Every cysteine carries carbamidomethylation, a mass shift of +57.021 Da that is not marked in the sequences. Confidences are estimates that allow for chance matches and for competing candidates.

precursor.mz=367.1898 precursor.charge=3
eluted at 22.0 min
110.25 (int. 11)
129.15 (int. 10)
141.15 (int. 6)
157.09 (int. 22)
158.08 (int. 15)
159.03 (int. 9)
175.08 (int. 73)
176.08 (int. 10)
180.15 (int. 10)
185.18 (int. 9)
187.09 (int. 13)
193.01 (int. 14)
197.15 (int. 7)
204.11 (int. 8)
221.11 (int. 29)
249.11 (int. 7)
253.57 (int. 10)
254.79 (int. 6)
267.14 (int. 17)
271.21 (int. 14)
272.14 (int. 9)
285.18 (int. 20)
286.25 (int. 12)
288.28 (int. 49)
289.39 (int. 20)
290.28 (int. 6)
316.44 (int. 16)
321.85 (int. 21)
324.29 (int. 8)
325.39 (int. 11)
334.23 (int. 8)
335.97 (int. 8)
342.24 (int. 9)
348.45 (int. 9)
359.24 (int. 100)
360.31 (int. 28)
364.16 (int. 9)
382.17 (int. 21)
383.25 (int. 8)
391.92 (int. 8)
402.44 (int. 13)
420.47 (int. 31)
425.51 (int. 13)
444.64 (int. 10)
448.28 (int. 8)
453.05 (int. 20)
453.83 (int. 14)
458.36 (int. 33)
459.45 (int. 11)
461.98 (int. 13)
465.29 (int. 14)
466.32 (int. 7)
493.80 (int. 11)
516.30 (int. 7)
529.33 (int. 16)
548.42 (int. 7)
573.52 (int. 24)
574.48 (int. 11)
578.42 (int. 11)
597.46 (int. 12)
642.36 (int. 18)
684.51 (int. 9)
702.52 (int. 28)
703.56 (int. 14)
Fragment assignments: y1 (175.08), y2 (288.28), y3 (359.24), y4 (458.36), y5 (573.52), y6 (702.52), y7(2+) (420.47), y8(2+) (493.80), b5 (642.36), b5(2+) (321.85), immonium H (110.25), y3 isotope (360.31), y4 isotope (459.45), y5 isotope (574.48), y6 isotope (703.56)
Shortlist:
* LM[+15.9949]HEDVAIR [99%]
Theoretical neutral mass: 1098.5492 Da | Bonds covered: 8 of 8 | Order not fixed by the main ion series: none

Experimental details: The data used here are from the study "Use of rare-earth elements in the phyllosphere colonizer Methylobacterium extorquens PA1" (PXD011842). The sample was prepared from Methylorubrum extorquens PA1. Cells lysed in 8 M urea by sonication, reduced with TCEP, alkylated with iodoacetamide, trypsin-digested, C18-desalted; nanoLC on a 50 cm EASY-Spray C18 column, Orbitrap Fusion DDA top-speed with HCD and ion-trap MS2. Digestion was done with trypsin. Recorded with HCD fragmentation (instrument: Orbitrap Fusion). The fragment scans are low resolution (about ±0.5 m/z).